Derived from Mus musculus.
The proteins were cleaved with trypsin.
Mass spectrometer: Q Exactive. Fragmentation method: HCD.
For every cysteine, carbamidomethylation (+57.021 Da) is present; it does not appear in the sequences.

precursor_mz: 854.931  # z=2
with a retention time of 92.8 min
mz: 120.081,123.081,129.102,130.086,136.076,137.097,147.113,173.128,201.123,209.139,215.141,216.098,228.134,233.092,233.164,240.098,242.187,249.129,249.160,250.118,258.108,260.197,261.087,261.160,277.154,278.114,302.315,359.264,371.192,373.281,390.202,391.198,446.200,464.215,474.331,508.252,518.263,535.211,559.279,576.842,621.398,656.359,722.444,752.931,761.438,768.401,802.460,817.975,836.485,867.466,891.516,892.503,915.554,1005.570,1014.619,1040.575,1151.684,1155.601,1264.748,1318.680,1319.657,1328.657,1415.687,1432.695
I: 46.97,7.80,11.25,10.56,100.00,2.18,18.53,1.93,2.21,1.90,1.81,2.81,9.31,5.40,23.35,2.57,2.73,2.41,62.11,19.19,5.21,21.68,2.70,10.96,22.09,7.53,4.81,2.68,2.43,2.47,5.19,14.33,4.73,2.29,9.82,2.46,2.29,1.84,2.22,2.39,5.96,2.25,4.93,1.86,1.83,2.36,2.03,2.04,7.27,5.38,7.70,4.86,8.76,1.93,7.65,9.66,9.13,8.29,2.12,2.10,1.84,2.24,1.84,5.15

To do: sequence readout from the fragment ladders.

Since the precursor at m/z 854.931 has charge 2+, its neutral mass is 1707.847 Da.

y series, C-terminal end first, starting from the mass of water plus a proton (19.018):
y1 147.113: +128.095 = K
y2 260.197: +113.084 = L/I
y3 373.281: +113.084 = L/I
y4 474.331: +101.050 = T
y5 621.398: +147.067 = F
y6 722.444: +101.046 = T
y7 836.485: +114.041 = N
y9 1040.575: +204.090 = a gap that could be F + G
y10 1155.601: +115.026 = D
y11 1318.680: +163.079 = Y
Going from the last y ion to the whole peptide (MH+): 390.17 = residues left unassigned

Beginning at a proton (1.007), read the b ions from the N-terminus:
b2 277.154: +276.147 = a gap that could be L/I + Y
b3 391.198: +114.044 = N

These singly charged ions give only part of the sequence: {276.147}NYD{204.090}NTFTLLK. I and L are not distinguished.

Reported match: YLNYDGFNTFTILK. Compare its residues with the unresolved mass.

Gap 276.147 -> YL (276.147)
Gap 204.090 -> GF (204.090)
Peptide mass: 1707.851 Da (calculated).

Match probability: 0.99
Peak labels: {"immonium Y": 136.08, "a2+": 249.16, "immonium F": 120.08, "b2+": 277.15, "y2+": 260.20, "internal NY-CO": 250.12, "y1+": 147.11, "b3+": 391.20, "y1-H2O+": 129.10, "y1-NH3+": 130.09, "y4+": 474.33, "y9+": 1040.58, "internal LN": 228.13, "y10+": 1155.60, "internal NY": 278.11, "y7+": 836.49, "y5+": 621.40, "y12+": 1432.70, "y6+": 722.44, "internal NT": 216.10, "y2-H2O+": 242.19, "y3+": 373.28, "internal NTFT": 464.22, "y11+": 1318.68, "y12-NH3+": 1415.69}